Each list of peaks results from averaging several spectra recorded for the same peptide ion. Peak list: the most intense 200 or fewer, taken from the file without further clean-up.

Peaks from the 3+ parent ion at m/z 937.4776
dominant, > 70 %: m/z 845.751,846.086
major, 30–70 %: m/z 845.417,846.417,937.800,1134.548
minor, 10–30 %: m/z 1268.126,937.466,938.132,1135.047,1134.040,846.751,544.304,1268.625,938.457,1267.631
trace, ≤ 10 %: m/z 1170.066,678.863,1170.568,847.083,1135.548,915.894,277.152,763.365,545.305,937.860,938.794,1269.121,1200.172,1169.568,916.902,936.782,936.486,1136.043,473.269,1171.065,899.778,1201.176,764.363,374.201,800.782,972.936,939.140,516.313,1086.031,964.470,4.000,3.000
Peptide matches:
#1 LYPVAPLLLPHESAADC[+57.0215]TVGGYDVPR, probability 0.60
Annotation: y7 763.365, y17++ 915.894, y21++ 1134.040, y22++ 1169.568, y24++ 1267.631, y25+++ 899.778, b2 277.152, b3 374.201, b4 473.269, b5 544.304, y8-NH3 845.417, a5 516.313, precursor+++ 937.466, b5 13C 545.305, y7 13C 764.363, y8-NH3 13C 846.417, precursor+++ 13C 937.800, precursor+++ 13C2 938.132, precursor+++ 13C3 938.457, y21++ 13C 1134.548, y21++ 13C2 1135.047, y21++ 13C3 1135.548, y22++ 13C 1170.066, y22++ 13C2 1170.568, y22++ 13C3 1171.065, y24++ 13C 1268.126, y24++ 13C2 1268.625, y24++ 13C3 1269.121

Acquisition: The sample originates from Zea mays. Fragmentation: CID.